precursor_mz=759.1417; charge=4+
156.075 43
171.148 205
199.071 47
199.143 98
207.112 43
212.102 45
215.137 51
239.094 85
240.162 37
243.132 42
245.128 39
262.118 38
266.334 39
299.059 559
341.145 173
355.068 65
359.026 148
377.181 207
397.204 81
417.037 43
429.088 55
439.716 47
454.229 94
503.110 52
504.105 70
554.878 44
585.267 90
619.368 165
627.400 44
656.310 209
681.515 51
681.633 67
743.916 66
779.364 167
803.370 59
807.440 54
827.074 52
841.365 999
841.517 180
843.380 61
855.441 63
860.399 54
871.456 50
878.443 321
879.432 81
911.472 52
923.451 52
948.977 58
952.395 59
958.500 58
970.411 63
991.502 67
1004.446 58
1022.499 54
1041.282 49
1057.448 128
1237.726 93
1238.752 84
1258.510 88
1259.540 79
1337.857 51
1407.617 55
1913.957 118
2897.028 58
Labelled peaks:
m/z 377.18: y3 +PNF
m/z 807.44: y14^2+
m/z 1913.96: y17 +GNE
m/z 779.36: b7
m/z 878.44: b8 +V
m/z 439.72: b8^2+
m/z 991.50: b9 +L
m/z 262.12: y2-H2O
m/z 948.98: y17-NH3^2+
Peptide call: LGEHNIDVLEGNEQFINAAKIITHPNF
Posterior probability: 60%
Other possibilities: nothing close
Measured neutral mass: 3032.538 Da

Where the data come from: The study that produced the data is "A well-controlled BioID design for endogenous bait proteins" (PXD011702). The sample was obtained from Homo sapiens. Sample conditions: strain: HCT116; material: cells; treatment: doxorubicin and biotin; dose: doxorubicin 1 µM; biotin 50 µM; time: 24 h; medium: McCoy's 5A with dialyzed FBS; extract: streptavidin enrichment of biotinylated proteins. The protein sample was treated with trypsin for digestion. What were the spectra measured on? Q Exactive. The peak lists were processed by MaxQuant, which moves fragments of known charge to their 1+ m/z.